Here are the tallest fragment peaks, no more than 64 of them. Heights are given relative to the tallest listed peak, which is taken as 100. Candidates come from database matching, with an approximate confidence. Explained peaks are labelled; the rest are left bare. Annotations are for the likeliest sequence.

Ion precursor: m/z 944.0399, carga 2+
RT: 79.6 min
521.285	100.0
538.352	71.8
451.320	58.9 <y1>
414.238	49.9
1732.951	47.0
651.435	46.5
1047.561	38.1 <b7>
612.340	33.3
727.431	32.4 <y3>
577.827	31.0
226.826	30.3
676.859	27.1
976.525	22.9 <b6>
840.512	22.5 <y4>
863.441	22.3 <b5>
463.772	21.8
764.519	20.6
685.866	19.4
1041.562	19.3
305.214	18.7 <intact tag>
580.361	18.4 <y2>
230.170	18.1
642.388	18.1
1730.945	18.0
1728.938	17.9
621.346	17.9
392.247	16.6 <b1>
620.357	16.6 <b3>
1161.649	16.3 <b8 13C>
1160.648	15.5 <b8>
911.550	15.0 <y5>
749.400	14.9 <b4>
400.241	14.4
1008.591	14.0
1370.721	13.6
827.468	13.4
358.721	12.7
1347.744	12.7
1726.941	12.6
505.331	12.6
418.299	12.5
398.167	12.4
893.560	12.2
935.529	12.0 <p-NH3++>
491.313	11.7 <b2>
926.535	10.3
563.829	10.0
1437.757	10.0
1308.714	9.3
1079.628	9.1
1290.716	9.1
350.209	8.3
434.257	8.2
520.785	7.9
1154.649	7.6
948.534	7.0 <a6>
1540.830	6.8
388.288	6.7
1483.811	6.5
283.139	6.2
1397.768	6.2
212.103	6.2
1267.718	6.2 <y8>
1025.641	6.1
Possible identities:
1. [TMTpro]-SVEENLALFEK[TMTpro] | firm, 99%
PTMs: a TMTpro tag on the N-terminus and a TMTpro tag on K11
Precursor mass error: +0.3 ppm
Matched intensity: 29%
Residues whose order the peaks leave open: none
Likely also present: [TMTpro]-ISHGQVDLSELGPNADELLSK[TMTpro], charge 3, m/z 944.19; its peaks: b2 505.331, y2 538.352, b3 642.388, y3 651.435, y4 764.519, b5 827.468, y5 893.560, b6 926.535, y6 1008.591, b7 1041.562, y7 1079.628, b8 1154.649, y9 1290.716, y10 1347.744, b10 1370.721, b11 1483.811, b12 1540.830

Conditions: Digestion: trypsin. For these measurements the instrument was Orbitrap Fusion Lumos.